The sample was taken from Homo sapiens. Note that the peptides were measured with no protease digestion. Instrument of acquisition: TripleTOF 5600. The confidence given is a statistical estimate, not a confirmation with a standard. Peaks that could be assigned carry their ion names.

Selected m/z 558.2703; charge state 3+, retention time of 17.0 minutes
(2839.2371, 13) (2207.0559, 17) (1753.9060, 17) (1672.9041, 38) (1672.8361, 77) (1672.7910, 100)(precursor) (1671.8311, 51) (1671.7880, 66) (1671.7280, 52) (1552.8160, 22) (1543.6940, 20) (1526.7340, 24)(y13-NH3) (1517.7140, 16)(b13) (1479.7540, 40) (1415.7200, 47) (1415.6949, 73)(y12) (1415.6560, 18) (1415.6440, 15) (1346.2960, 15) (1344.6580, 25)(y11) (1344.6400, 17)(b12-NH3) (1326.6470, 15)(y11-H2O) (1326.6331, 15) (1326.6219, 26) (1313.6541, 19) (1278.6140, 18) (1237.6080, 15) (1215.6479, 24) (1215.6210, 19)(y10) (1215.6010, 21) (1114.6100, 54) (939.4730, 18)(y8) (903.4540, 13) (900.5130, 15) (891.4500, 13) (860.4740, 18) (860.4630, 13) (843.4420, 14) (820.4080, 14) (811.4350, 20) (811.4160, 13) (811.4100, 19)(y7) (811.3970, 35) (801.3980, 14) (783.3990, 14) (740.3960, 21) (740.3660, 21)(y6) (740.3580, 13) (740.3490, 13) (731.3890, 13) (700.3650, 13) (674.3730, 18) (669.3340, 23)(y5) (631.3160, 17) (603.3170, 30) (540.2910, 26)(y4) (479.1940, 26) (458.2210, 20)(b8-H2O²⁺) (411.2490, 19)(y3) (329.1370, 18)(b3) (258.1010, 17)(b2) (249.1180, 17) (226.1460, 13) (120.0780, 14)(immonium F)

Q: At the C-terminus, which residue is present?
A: H, that is, histidine.

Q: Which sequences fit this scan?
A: [+42.0106]-SQAEFEKAAEEVRH (near certain)

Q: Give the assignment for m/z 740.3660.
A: The ion at m/z 740.3660 is y6, corresponding to the last 6 residues (AEEVRH), charge 1+.

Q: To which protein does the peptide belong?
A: Acyl-CoA-binding protein (DBI, P07108), residues 2 to 15.

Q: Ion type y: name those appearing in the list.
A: y3, y4, y5, y6, y7, y8, y10, y11 and y12.

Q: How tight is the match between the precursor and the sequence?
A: The deviation from the calculated m/z of 558.2690 is +2.3 ppm.